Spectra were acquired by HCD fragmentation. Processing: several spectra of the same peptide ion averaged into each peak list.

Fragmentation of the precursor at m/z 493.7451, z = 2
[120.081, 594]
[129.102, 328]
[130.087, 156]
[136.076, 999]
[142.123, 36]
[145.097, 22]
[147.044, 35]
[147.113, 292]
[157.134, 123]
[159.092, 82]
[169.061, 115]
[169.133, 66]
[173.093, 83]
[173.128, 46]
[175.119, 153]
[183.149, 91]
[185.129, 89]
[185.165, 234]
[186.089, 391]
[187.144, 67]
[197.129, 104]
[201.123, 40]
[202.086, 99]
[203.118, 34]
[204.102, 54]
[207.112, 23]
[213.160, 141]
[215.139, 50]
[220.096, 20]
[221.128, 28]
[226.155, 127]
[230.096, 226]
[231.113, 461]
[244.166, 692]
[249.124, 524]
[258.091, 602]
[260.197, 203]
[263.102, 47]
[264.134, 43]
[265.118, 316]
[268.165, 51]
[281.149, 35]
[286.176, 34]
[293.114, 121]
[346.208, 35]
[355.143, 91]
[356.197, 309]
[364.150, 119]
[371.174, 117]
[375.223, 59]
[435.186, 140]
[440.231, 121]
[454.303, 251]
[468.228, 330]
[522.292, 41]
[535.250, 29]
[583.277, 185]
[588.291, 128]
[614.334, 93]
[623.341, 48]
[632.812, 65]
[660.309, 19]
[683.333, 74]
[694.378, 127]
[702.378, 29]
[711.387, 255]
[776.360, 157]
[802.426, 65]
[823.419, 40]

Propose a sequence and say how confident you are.
YEATFDIK
Match confidence: 99%

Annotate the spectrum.
120.081 imm F, 129.102 y1-H2O, 130.087 y1-NH3, 136.076 imm Y, 147.113 y1, 260.197 y2, 265.118 a2, 293.114 b2, 364.150 b3, 375.223 y3, 435.186 internal-ATFD, 522.292 y4, 623.341 y5, 694.378 y6, 823.419 y7

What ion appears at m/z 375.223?
The signal at m/z 375.223 corresponds to y3, namely the last 3 residues (DIK), charge 1+.

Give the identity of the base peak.
m/z: 136.076 | Ion: imm Y | Description: the immonium ion of tyrosine